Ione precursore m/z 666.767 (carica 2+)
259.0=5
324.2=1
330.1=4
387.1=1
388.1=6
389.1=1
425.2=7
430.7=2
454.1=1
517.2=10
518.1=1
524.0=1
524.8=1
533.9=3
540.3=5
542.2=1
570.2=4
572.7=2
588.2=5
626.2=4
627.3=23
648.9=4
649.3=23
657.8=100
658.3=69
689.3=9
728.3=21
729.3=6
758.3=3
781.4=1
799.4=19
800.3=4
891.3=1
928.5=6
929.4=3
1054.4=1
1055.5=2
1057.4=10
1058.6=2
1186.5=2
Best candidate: QM[+15.9949]EEATSDYDK
Reliability: firm
Mods: oxidation on M2; Elemental formula: C53H81N13O25S; Calculated monoisotopic mass: 1331.5187 Da; Backbone bonds with an ion: 7 of 10; Neutral mass: 1331.519 Da; Stretches of unproven order: Q1-M2, Y9-K11
Peak identities:
b2-NH3: 259.0
b3-H2O: 387.1
b3-NH3: 388.1
b3-NH3 isotope: 389.1
y3: 425.2
b4-NH3: 517.2
b4-NH3 isotope: 518.1
y4: 540.3
b5-NH3: 588.2
y5: 627.3
prec-H2O++: 657.8
b6-NH3: 689.3
y6: 728.3
y6 isotope: 729.3
y7-H2O: 781.4
y7: 799.4
y7 isotope: 800.3
b8-NH3: 891.3
y8: 928.5
y8 isotope: 929.4
b9-NH3: 1054.4
y9: 1057.4
y9 isotope: 1058.6

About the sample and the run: Derived from Acidithiobacillus caldus. Part of a biomining project studying planktonic and mineral-attached (biofilm) cells of acidophilic bacteria during chalcopyrite bioleaching, alone or in combinations and inoculation orders. This dataset holds proteomes of planktonic Acidithiobacillus caldus cells. Sample conditions: material: planktonic cells. The proteins were cleaved with trypsin. The data come from LTQ Orbitrap Elite. The fragment scans are low resolution (about ±0.5 m/z).